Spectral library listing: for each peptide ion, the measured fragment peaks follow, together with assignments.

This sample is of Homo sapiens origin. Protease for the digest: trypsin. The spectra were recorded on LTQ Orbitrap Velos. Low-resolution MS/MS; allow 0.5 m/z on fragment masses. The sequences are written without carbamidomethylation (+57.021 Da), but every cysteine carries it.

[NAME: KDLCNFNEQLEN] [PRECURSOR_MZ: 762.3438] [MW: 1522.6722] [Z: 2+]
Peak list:
368.15:0.136
517.12:0.540 b4
550.72:0.184
613.81:0.180
615.28:0.181 y5-NH3
631.16:0.174 b5
632.29:0.411 y5
642.85:0.128
648.67:0.522
668.58:0.194
673.04:0.153
687.93:0.409
696.58:0.821 b11^2
697.42:0.272
711.16:0.272
714.79:0.126
716.45:0.193
718.48:1.000
719.37:0.232
726.68:0.267
728.61:0.207
732.41:0.176
740.80:0.252
742.59:0.252
744.60:0.833
745.49:0.861
746.38:0.521 y6
749.29:0.141
753.89:0.714
778.25:0.187 b6
893.47:0.270 y7
978.06:0.268
1021.53:0.170 b8
1134.54:0.163
1135.47:0.149
1149.39:0.218 b9 or y9-H2O
1151.48:0.200
1262.49:0.710 b10
1280.51:0.143 y10
1391.71:0.203 b11
Confidence in the match: 0.99